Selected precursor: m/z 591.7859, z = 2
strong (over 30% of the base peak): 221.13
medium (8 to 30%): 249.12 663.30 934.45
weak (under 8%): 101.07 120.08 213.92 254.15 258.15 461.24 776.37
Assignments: {"y4": 461.24, "y6": 663.30, "y7": 776.37, "y9": 934.45, "b2": 249.12, "y2-NH3": 258.15, "a2": 221.13, "imm(Q)": 101.07, "imm(F)": 120.08}
Call: TFGTLSDGEQK, 90%
Modified residues: none
Cleavages seen: 4 of 10
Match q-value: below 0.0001
Residues whose order the peaks leave open: T1-F2, G3-T4, S6-D7, G8-K11

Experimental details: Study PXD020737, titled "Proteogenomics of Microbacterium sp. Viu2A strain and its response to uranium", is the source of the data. The sample is from Microbacterium sp. Sample conditions: strain: Viu2A. Digestion of the proteins employed trypsin. Mass spectrometer: Q Exactive HF.